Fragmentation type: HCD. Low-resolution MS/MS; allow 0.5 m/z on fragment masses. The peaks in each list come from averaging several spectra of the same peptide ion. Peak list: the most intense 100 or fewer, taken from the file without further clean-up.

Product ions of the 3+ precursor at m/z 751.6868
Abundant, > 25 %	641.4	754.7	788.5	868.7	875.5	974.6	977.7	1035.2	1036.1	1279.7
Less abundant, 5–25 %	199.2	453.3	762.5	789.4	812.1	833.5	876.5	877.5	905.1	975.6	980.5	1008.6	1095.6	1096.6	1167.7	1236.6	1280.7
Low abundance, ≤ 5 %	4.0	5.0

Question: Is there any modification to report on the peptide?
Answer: Negative.

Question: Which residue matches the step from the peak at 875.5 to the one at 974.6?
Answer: Between the peaks lies a gap of 99.1, matching valine (V), for which the residue mass is 99.1.

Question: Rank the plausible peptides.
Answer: {"LADFALDRDFDVSFSTYDR": "very high, 99%"}

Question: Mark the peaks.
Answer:
453.3 → y3
641.4 → y5
754.7 → y12^2
788.5 → y6
789.4 → y6 13C
812.1 → y13^2
868.7 → y14^2
875.5 → y7
876.5 → y7 13C
974.6 → y8
975.6 → y8 13C
977.7 → y16^2
1035.2 → y17^2
1236.6 → y10
1279.7 → b11
1280.7 → b11 13C

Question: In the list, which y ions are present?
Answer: y3, y5, y6, y7, y8, y10, y12, y13, y14, y16 and y17.

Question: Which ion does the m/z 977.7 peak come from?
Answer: m/z 977.7: y16^2, the last 16 residues (FALDRDFDVSFSTYDR), charge 2+.

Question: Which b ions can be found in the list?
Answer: b11.